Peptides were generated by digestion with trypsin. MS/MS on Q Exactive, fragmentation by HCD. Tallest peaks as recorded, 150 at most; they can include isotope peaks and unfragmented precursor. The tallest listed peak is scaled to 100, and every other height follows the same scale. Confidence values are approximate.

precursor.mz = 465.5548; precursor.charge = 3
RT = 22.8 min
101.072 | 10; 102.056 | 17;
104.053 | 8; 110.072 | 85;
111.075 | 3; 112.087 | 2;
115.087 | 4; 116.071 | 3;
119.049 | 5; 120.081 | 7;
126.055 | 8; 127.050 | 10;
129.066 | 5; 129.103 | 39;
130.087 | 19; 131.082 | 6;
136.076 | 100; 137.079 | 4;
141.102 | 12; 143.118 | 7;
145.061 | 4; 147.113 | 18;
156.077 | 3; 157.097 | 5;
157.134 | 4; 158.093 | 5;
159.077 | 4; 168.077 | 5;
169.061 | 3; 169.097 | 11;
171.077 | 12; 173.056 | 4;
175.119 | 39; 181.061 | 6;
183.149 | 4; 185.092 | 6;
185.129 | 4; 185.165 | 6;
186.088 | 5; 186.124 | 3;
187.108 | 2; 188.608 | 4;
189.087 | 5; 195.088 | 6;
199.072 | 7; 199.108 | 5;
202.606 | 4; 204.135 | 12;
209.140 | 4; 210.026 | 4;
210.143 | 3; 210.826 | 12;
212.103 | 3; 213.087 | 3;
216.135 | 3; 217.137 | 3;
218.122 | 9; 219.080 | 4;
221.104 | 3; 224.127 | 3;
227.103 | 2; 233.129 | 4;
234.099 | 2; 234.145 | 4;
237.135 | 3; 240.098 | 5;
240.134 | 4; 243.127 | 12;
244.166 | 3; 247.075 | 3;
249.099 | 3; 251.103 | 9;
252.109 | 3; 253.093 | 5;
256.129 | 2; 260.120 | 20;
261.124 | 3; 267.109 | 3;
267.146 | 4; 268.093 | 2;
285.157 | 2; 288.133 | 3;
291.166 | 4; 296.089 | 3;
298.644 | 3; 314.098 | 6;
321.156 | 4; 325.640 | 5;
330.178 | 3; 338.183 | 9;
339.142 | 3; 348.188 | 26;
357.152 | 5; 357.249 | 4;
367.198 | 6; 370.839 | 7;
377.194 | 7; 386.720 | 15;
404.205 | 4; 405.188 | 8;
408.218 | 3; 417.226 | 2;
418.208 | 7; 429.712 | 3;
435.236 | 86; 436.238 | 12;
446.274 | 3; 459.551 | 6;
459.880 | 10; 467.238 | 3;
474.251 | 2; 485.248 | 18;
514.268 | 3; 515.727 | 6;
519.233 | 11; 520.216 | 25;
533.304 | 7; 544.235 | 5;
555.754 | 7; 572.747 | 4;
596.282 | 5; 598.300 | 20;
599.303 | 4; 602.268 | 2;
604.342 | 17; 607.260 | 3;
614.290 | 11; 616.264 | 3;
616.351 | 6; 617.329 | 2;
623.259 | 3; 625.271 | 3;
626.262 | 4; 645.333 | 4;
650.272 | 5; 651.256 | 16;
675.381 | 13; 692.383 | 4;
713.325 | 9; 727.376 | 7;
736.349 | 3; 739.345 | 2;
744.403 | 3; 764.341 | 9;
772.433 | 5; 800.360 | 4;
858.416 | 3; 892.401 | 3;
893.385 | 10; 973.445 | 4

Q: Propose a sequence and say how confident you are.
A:
1) QGVHDMLEHGGSK (prob. 99%)

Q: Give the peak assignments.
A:
ion	m/z
H immonium	110.072
y_1-H2O	129.103
y_4	348.188
b_5-NH3	520.216
b_5-H2O++	260.120
y_1-NH3	130.087
y_5	485.248
y_1	147.113
E immonium	102.056
b_6-NH3	651.256
y_5++	243.127
b_5-H2O	519.233
y_6	614.290
b_8-NH3	893.385
a_1	101.072
precursor-NH3+++	459.880
b_7-NH3	764.341
M immonium	104.053
b_4-NH3	405.188
y_7	727.376
y_10++	555.754
y_10+++	370.839
b_9-NH3++	515.727
precursor-H2O+++	459.551
a_2	158.093
b_2-H2O	168.077
b_10-NH3++	544.235
y_6-H2O	596.282
b_6-H2O++	325.640
b_2	186.088
b_6-H2O	650.272
y_9	973.445
b_11-NH3++	572.747
b_4-H2O++	202.606
b_3-H2O	267.146
y_2	234.145
y_3	291.166
b_4-H2O	404.205
b_2-NH3	169.061
int HGGS	339.142
y_2-H2O	216.135
y_8	858.416
b_8-H2O	892.401
y_5-H2O	467.238
H immonium isotope	111.075
int HGG	252.109
y_8++	429.712
y_4-H2O	330.178
y_6-H2O++	298.644
b_12-NH3++	616.264
b_3	285.157